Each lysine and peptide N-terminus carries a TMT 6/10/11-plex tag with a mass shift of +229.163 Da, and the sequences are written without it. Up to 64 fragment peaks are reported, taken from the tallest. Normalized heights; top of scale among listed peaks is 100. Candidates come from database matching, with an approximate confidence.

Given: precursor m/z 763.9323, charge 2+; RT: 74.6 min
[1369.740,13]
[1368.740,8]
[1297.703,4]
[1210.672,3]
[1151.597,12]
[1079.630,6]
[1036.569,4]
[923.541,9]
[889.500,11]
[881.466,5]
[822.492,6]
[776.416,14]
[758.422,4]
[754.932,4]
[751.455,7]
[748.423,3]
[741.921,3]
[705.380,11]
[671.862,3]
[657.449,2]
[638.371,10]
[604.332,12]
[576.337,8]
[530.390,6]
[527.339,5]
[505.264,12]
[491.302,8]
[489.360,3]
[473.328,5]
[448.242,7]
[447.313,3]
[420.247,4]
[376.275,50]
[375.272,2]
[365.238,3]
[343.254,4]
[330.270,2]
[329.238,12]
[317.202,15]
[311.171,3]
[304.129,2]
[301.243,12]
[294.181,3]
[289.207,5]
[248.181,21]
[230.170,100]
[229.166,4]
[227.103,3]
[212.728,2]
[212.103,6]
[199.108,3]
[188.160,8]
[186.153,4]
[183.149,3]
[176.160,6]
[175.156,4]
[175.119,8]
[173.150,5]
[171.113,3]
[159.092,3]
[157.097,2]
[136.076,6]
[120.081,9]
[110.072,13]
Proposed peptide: SMGVTALFDK
ID confidence: 99%
Calculated mass: 1525.8580 Da; Bond coverage: 9 of 9; Measured neutral mass: 1525.850 Da
Explained peaks: Imm-F at 120.081, internal GV at 157.097, intact tag at 230.170, a1 at 289.207, b1 at 317.202, y1 at 376.275, a2 at 420.247, b2 at 448.242, y2 at 491.302, b3 at 505.264, a4 at 576.337, b4 at 604.332, y3 at 638.371, b5 at 705.380, a6 at 748.423, y4 at 751.455, precursor-H2O^2+ at 754.932, b6 at 776.416, y5 at 822.492, b7 at 889.500, y6 at 923.541, b8 at 1036.569, y8 at 1079.630, b9 at 1151.597, y9 at 1210.672

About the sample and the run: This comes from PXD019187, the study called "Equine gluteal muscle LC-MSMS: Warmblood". Sample: Equus caballus. The study asks which molecular changes drive myofibrillar myopathy (MFM) in Warmblood horses. Gluteus medius biopsies from 5 MFM and 4 control Warmblood horses were profiled by TMT10 quantitative proteomics alongside a separate mRNA-seq dataset. The proteins were cleaved with trypsin. Spectra were acquired on Q Exactive HF.